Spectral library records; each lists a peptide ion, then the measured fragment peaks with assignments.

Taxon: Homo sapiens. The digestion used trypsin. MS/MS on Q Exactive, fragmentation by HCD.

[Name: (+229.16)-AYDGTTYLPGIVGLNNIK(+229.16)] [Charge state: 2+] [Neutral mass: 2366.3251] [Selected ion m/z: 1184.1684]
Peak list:
136.08 8% imm. Y, 155.08 10% PG internal, 176.16 7%, 188.16 8%,
230.17 94% whole tag, 268.16 17% LPG internal, 273.21 20% a1, 301.21 39% b1,
367.23 7% PGIV internal, 376.27 67% y1, 436.28 9% a2, 464.27 24% b2,
489.36 21% y2, 579.30 100% b3, 603.40 24% y3, 636.32 16% b4,
700.42 8% y4-NH3, 709.37 16% a5, 717.44 32% y4, 737.37 30% b5,
794.38 12%, 810.42 12% a6, 820.40 22% b6-H2O, 830.53 9% y5,
838.41 59% b6, 878.51 8%, 887.55 43% y6, 957.45 11%,
973.48 31% a7, 983.46 26% b7-H2O, 986.62 25% y7, 1001.48 73% b7,
1086.56 14% a8, 1114.56 76% b8, 1156.72 8% y9, 1236.75 16% y10-NH3,
1253.78 79% y10, 1268.63 13% b10, 1366.86 9% y11, 1381.72 8% b11
//
P(correct): 99%

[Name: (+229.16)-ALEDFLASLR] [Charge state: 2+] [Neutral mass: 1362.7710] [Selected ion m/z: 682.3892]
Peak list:
101.07 8%, 104.05 12%, 110.07 20%, 120.08 100% imm. F,
125.07 8%, 136.08 18%, 158.09 13% y1-NH3, 159.09 17%,
173.13 16% SL-CO internal, 175.12 62% y1, 183.15 19%, 185.09 9%,
201.12 14% SL internal, 207.11 9%, 213.09 14%, 230.17 60% whole tag,
273.21 11% a1, 301.21 18% b1, 343.25 15%, 375.23 9% y3,
376.27 29%, 414.29 9% b2, 523.34 23%, 543.33 8% b3,
563.34 9%, 658.36 46% b4, 677.38 24%, 706.42 35% y6,
733.44 9%, 805.43 32% b5, 821.45 9% y7, 835.41 12%,
865.43 9%, 918.51 14% b6, 989.55 10% b7, 1063.57 11% y9,
1134.61 12%, 1188.62 10%, 1205.65 21%, 1206.65 35%
//
P(correct): 90%

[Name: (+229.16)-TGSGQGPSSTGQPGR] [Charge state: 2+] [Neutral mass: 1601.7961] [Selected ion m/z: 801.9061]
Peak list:
112.09 15% imm. R-NH3, 155.08 12% GP internal, 158.09 14% y1-NH3, 172.11 19%,
175.12 38% y1, 176.16 12%, 188.16 12%, 215.11 10% y2-NH3,
230.17 73% whole tag, 269.16 11%, 303.22 19% a1, 312.17 76% y3-NH3,
329.19 52% y3, 331.22 25% b1, 388.24 14% b2, 447.28 16% a3,
475.27 18% b3, 514.27 18% y5, 532.29 16% b4, 549.32 11%,
632.36 18% a5, 660.35 46% b5, 717.37 35% b6, 779.89 26%,
792.90 35% precursor-H2O^2+, 886.43 24% y9, 901.45 17% b8, 943.46 35% y10,
1128.54 23% y12, 1146.56 16% b11, 1163.59 13%, 1215.57 12% y13,
1246.62 14% a12, 1272.59 49% y14, 1274.61 28% b12, 1373.64 27%,
1427.65 20%, 1428.66 22%, 1444.68 80%, 1445.68 100%
//
P(correct): 99%

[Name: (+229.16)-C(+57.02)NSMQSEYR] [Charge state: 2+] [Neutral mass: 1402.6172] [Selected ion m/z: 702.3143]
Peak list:
101.07 20% imm. Q, 102.05 20% imm. E, 104.05 26% imm. M, 112.09 16% imm. R-NH3,
116.07 14%, 133.04 8% imm. C(cam), 136.08 70% imm. Y, 157.06 12%,
158.09 39% y1-NH3, 175.12 87% y1, 206.09 12%, 230.17 87% whole tag,
321.15 26% y2-NH3, 338.18 100% y2, 342.14 20%, 362.20 27% a1,
390.20 20% b1, 504.24 22% b2, 563.28 14% a3, 591.28 56% b3,
617.45 18%, 674.36 7%, 684.34 8%, 693.80 15% precursor-NH3^2+,
694.32 8% a4, 722.32 54% b4, 746.49 19%, 822.37 7% a5,
845.56 7%, 850.37 26% b5, 909.40 7%, 937.41 25% b6,
974.60 7%, 1014.42 21% y8, 1038.44 18%, 1066.45 24% b7,
1174.45 24%, 1228.46 18%, 1245.49 86%, 1246.50 98%
//
P(correct): 99%